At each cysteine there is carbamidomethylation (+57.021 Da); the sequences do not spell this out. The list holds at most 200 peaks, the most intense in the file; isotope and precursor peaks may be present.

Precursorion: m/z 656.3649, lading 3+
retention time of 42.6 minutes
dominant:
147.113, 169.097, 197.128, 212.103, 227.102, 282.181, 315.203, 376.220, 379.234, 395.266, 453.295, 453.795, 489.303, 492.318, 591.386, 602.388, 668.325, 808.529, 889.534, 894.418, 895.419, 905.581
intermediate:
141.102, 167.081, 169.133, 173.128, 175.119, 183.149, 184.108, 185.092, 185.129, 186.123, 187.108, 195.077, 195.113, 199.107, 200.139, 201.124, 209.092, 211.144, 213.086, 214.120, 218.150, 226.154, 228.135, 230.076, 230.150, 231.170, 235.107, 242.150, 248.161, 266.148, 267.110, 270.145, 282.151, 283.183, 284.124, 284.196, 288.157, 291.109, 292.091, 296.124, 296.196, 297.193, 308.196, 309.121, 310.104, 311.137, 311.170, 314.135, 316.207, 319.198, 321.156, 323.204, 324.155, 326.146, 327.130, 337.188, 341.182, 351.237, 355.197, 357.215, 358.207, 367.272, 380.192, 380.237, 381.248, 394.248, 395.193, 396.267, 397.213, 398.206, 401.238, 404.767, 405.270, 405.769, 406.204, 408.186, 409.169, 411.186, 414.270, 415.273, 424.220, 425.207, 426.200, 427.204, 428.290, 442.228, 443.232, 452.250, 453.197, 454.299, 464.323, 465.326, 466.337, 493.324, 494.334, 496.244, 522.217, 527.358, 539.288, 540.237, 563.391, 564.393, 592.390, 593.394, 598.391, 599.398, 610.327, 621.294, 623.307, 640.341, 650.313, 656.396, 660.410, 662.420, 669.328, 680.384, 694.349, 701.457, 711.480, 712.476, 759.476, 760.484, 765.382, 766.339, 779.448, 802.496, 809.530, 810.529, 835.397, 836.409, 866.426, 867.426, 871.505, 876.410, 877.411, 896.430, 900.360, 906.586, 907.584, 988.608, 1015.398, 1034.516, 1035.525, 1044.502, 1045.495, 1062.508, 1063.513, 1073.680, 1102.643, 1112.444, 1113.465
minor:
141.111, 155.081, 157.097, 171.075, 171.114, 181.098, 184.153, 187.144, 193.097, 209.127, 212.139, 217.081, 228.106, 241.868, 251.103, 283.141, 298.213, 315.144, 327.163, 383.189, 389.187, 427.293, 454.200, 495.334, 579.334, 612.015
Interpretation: KPSEPEPEPAPPLALVPAK
P(correct): 99%
Mods: none
Formula: C91H147N21O27
Theoretical neutral mass: 1966.0775 Da
Matched intensity: 54%
Bond coverage: 17 of 18
Protein match: MICOS complex subunit MIC60 (MMYC01_200350, A0A175WHY0)
Protein's organism: Madurella mycetomatis
Measured neutral mass: 1966.073 Da
Peak labels: y1 at 147.11; b3^2 at 157.10; y2-H2O at 200.14; y2-NH3 at 201.12; b2-NH3 at 209.13; y2 at 218.15; b2 at 226.15; PAP internal at 266.15; b5^2 at 270.15; PLA internal at 282.18; PLA internal 13C at 283.18; ALV internal at 284.20; PSE-H2O internal at 296.12; y3-H2O at 297.19; LAL internal at 298.21; PPL internal at 308.20; PSE internal at 314.14; y3 at 315.20; y3 13C at 316.21; PEP internal at 324.16; APPL internal at 379.23; APPL internal 13C at 380.24; ALVP internal at 381.25; b7^2 at 383.19; PEPA internal at 395.19; PLAL internal at 395.27; PLAL internal 13C at 396.27; y8^2 at 404.77; y8^2 13C at 405.27; y8^2 13C2 at 405.77; PSEP internal at 411.19; y4 at 414.27; y4 13C at 415.27; b4-H2O at 424.22; b4-NH3 at 425.21; b4 at 442.23; b4 13C at 443.23; EPEP internal at 453.20; y9^2 at 453.30; y9^2 13C at 453.80; EPEP internal 13C at 454.20; y9^2 13C2 at 454.30; PPLAL internal at 492.32; PPLAL internal 13C at 493.32; PLALV internal at 494.33; PLALV internal 13C at 495.33; b9^2 at 496.24; y5 at 527.36; b5 at 539.29; PPLALV internal at 591.39; PPLALV internal 13C at 592.39; PPLALV internal 13C2 at 593.39; y6 at 598.39; y6 13C at 599.40; b6-H2O at 650.31; b6 at 668.33; b6 13C at 669.33; y7 at 711.48; y7 13C at 712.48; b7 at 765.38; y8 at 808.53; y8 13C at 809.53; y8 13C2 at 810.53; a8 at 866.43; a8 13C at 867.43; b8-H2O at 876.41; b8-H2O 13C at 877.41; b8 at 894.42; b8 13C at 895.42; b8 13C2 at 896.43; y9 at 905.58; y9 13C at 906.59; y9 13C2 at 907.58; a10 at 1034.52; a10 13C at 1035.53; b10-H2O at 1044.50; b10-NH3 at 1045.50; b10 at 1062.51; b10 13C at 1063.51; y11 at 1073.68
Apparently also in the isolation window: SDGGPKDDDGAVNPGSNLFVTGIHPR [z=4] - y1 at 175.12; y5 at 579.33; y6 at 680.38; y7 at 779.45; b11 at 1015.40

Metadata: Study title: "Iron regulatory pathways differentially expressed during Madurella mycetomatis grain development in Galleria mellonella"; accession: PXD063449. Sample: Madurella mycetomatis. Recorded for this sample: strain: MM55; material: mycelia; treatment: iron limitation; time: 7 days; medium: iron-deplete yeast nitrogen base with glucose and glutamine, pH 6.5; extract: SDS lysate, FASP tryptic digest. The protease used was trypsin. Fragment spectra were generated by HCD and measured on Q Exactive.